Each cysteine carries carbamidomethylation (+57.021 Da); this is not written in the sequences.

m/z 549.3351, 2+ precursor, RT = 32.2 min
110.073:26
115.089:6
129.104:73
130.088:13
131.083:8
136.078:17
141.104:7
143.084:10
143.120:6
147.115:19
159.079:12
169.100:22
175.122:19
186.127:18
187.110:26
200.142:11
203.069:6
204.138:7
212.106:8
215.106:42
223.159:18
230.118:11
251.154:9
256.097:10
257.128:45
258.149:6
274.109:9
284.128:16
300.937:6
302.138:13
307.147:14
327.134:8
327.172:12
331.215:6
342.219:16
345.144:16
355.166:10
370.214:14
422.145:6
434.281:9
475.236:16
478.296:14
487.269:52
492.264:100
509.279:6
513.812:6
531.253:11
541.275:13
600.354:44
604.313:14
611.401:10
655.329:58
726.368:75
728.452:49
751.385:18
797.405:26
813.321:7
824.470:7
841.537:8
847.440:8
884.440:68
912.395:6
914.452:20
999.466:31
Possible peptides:
* AANIKLPSQR - 0.99
Modifications: none
Elemental formula: C47H84N16O14
Calculated monoisotopic mass: 1096.6353 Da
Mass error: +18.5 ppm
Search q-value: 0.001
Neutral mass: 1096.656 Da
Order taken from the database: P7-Q9
Matched peaks: 175.122 is y1; 487.269 is y4; 600.354 is y5; 728.452 is y6; 841.537 is y7; 478.296 is y8 2+; 513.812 is y9 2+; 143.084 is b2; 257.128 is b3; 370.214 is b4; 611.401 is b6; 115.089 is a2; 342.219 is a4
Probably co-isolated: VDSAAYPGYR, 2+, precursor 549.77. Ions: 215.106 is b2; 302.138 is b3; 492.264 is y4; 655.329 is y5; 726.368 is y6; 797.405 is y7; 884.440 is y8; 999.466 is y9

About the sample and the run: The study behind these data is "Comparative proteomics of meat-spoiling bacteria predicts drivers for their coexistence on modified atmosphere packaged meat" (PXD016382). Sample conditions: material: bacterial cells; medium: meat simulation medium; time: exponential growth phase. The protein sample was treated with trypsin for digestion. Fragmentation by HCD; spectra measured on Q Exactive HF-X.